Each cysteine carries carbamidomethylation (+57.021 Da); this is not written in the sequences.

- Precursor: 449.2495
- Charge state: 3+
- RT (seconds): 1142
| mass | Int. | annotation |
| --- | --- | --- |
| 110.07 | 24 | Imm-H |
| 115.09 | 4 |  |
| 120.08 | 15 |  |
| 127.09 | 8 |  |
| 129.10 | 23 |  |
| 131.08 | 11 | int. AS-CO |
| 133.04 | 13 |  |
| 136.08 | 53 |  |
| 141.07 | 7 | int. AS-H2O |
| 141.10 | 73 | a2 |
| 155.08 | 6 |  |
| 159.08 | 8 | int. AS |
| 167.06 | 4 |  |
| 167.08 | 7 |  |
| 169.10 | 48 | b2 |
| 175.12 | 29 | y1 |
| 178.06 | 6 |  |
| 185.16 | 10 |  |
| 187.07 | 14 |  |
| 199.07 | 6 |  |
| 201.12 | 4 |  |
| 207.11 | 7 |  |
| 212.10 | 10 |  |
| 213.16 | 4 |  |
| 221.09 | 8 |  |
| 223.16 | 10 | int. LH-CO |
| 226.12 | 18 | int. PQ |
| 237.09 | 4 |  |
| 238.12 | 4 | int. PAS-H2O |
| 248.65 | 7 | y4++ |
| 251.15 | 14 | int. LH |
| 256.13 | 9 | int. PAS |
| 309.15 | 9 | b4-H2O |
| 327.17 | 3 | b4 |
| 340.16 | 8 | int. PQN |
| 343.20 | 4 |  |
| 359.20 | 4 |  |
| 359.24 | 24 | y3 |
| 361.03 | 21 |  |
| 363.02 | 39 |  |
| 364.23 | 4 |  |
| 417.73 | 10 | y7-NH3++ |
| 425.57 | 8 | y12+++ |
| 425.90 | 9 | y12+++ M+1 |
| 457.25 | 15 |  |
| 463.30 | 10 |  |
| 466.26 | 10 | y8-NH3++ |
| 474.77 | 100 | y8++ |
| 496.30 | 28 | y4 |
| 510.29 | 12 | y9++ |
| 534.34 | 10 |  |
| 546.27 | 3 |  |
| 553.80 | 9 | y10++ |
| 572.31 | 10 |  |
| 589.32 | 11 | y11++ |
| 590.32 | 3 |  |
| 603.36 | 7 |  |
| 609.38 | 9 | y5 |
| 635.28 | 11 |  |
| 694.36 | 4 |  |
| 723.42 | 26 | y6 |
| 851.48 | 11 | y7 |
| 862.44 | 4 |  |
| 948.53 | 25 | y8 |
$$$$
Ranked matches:
1. APASAPQNLHAIR (prob. 99%)
Modified residues: none | Formula: C58H96N20O17 | Share of listed intensity explained: 62% | Bond coverage: 11 of 12 | Protein match: Tyrosine-protein kinase receptor TYRO3 (TYRO3, Q06418) | Position in protein: 321-333

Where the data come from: Species sampled: Homo sapiens. Conditions of this sample: material: urine; clinical group: healthy; extract: protein fraction (ultrafiltration retentate, digested); fraction: fraction 6; method: LC-MS/MS, Q Exactive. Fragmented by HCD.